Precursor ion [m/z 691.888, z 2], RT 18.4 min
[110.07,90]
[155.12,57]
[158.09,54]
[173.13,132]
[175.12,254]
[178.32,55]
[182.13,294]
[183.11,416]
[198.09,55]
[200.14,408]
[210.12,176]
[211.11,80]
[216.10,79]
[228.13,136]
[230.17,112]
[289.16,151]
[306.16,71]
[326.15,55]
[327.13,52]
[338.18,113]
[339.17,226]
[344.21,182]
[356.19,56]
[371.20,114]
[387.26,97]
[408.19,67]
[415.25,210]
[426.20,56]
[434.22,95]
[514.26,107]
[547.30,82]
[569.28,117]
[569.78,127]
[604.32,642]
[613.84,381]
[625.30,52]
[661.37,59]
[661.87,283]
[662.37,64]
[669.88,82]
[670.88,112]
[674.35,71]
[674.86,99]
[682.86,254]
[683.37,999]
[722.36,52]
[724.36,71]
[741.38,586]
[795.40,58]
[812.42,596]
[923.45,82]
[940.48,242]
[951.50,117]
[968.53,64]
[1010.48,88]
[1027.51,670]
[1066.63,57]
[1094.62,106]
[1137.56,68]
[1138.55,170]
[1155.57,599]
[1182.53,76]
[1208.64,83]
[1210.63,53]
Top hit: [TMT6plex]-NAPPVRTENR - very high
Theoretical neutral mass: 1381.7629 Da; Explained intensity: 22%; Bond coverage: 5 of 9; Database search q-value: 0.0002; Measured neutral mass: 1381.761 Da; Order not shown by the fragments: P3-V5, R6-E8
Peak annotations:
[110.07,90] unknown
[155.12,57] unknown
[158.09,54] y1-NH3
[173.13,132] unknown
[175.12,254] y1
[178.32,55] unknown
[182.13,294] unknown
[183.11,416] unknown
[198.09,55] unknown
[200.14,408] unknown
[210.12,176] unknown
[211.11,80] unknown
[216.10,79] unknown
[228.13,136] unknown
[230.17,112] whole tag
[289.16,151] y2
[306.16,71] unknown
[326.15,55] unknown
[327.13,52] unknown
[338.18,113] y5^2
[339.17,226] unknown
[344.21,182] b1
[356.19,56] unknown
[371.20,114] unknown
[387.26,97] a2
[408.19,67] unknown
[415.25,210] b2
[426.20,56] unknown
[434.22,95] unknown
[514.26,107] unknown
[547.30,82] unknown
[569.28,117] unknown
[569.78,127] unknown
[604.32,642] unknown
[613.84,381] unknown
[625.30,52] unknown
[661.37,59] unknown
[661.87,283] unknown
[662.37,64] unknown
[669.88,82] unknown
[670.88,112] unknown
[674.35,71] unknown
[674.86,99] unknown
[682.86,254] unknown
[683.37,999] p-NH3^2
[722.36,52] unknown
[724.36,71] unknown
[741.38,586] unknown
[795.40,58] unknown
[812.42,596] unknown
[923.45,82] unknown
[940.48,242] unknown
[951.50,117] y8-NH3
[968.53,64] y8
[1010.48,88] unknown
[1027.51,670] unknown
[1066.63,57] a8
[1094.62,106] b8
[1137.56,68] unknown
[1138.55,170] unknown
[1155.57,599] unknown
[1182.53,76] unknown
[1208.64,83] unknown
[1210.63,53] unknown

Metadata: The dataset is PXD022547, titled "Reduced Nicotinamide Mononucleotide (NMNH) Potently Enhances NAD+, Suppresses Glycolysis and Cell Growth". The origin of the sample is Homo sapiens. Sample details: material: cultured cells. Peptides were generated by digestion with trypsin. Data were collected with HCD fragmentation on Orbitrap Fusion Lumos.